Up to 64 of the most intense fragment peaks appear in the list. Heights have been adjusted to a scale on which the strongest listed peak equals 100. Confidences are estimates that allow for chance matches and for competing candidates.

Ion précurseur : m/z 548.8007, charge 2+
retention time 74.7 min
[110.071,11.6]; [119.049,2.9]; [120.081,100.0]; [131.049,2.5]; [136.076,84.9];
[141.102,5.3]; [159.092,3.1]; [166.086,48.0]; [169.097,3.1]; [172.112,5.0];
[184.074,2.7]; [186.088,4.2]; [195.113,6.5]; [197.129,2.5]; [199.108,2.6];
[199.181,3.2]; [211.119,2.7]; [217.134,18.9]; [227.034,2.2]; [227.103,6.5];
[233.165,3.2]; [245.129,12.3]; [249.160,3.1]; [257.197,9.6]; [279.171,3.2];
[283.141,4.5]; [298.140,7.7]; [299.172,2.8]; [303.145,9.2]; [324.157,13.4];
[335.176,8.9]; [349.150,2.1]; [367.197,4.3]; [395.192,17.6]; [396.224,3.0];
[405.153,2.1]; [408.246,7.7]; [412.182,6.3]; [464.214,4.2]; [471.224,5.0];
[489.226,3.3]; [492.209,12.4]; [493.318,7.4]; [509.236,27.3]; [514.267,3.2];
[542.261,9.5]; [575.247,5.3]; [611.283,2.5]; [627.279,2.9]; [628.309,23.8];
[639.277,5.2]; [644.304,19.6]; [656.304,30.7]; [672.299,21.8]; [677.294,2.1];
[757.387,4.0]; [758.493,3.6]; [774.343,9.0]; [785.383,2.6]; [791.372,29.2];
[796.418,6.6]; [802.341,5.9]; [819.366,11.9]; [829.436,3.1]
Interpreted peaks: 110.071 -> Imm-H; 120.081 -> Imm-F; 159.092 -> Imm-W; 166.086 -> y1; 197.129 -> b2; 283.141 -> int PAN; 299.172 -> int ANI; 303.145 -> y2; 396.224 -> int PANI; 489.226 -> y3; 829.436 -> y6
Matches:
#1 VPANIIWHF [highly likely]
Modified residues: none | Calculated monoisotopic mass: 1095.5866 Da | Intensity explained: 27% | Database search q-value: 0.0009 | Residues whose order the peaks leave open: V1-P2, N4-I6
Probable second peptide in the scan: FPPEANYLF (2+), giving 245.129 -> b2; 279.171 -> y2; 471.224 -> b4; 542.261 -> b5; 656.304 -> b6; 819.366 -> b7

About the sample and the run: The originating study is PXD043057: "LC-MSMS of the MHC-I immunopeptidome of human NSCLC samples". Biological source: Homo sapiens. Recorded for this sample: material: lung tumor tissue; clinical group: non-small cell lung carcinoma; extract: MHC class I immunoprecipitation (W6/32), eluted peptides. Digestion: none; peptides measured without protease treatment. Data acquired on orbitrap.